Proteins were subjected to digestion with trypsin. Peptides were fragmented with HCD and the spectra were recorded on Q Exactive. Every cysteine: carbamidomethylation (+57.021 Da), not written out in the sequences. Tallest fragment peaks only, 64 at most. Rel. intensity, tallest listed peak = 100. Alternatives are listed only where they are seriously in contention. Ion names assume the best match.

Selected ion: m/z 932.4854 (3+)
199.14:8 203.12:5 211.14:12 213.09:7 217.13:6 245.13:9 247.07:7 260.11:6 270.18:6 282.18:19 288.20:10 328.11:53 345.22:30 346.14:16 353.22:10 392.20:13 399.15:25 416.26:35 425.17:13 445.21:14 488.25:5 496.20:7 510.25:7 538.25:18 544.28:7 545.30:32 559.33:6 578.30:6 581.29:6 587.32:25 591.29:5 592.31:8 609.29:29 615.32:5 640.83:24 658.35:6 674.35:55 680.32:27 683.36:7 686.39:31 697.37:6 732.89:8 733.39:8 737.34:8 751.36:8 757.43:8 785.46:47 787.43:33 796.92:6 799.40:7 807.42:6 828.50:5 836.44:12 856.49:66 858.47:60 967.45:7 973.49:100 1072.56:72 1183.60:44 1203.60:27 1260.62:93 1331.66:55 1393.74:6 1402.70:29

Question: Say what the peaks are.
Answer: 288.20 [y2] | 345.22 [y3] | 416.26 [y4] | 545.30 [y5] | 674.35 [y6] | 787.43 [y7] | 858.47 [y8] | 973.49 [y9] | 1072.56 [y10] | 1203.60 [y11] | 1260.62 [y12] | 1331.66 [y13] | 1402.70 [y14] | 488.25 [b4] | 587.32 [b5] | 686.39 [b6] | 785.46 [b7] | 856.49 [b8] | 1183.60 [b11] | 592.31 [b11++] | 640.83 [b12++] | 1393.74 [b13] | 697.37 [b13++] | 732.89 [b14++] | 796.92 [b16++] | 559.33 [a5] | 828.50 [a8] | 199.14 [int. VV] | 211.14 [int. PL] | 213.09 [int. PD] | 247.07 [int. DM] | 260.11 [int. AGM] | 270.18 [int. VVA] | 282.18 [int. PLA] | 328.11 [int. PDD] | 346.14 [int. DMV] | 353.22 [int. PLAA] | 399.15 [int. APDD] | 425.17 [int. PDDP] | 445.21 [int. DMVV] | 538.25 [int. PDDPL] | 609.29 [int. PDDPLA] | 733.39 [b14++ iso1]

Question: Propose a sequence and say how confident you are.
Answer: KIDMVVVAPDDPLAAGMVDALEEAGIR
How sure: 0.99
Close rivals: -

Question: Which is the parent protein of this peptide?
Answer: Phosphoribosylamine--glycine ligase (purD, A3DEU8, Acetivibrio thermocellus), residues 62 to 88.

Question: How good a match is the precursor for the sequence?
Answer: Expected m/z 932.4821; deviation +3.5 ppm.

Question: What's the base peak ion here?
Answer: Identity of m/z 973.49: y9 - the last 9 residues (DALEEAGIR), charge 1+.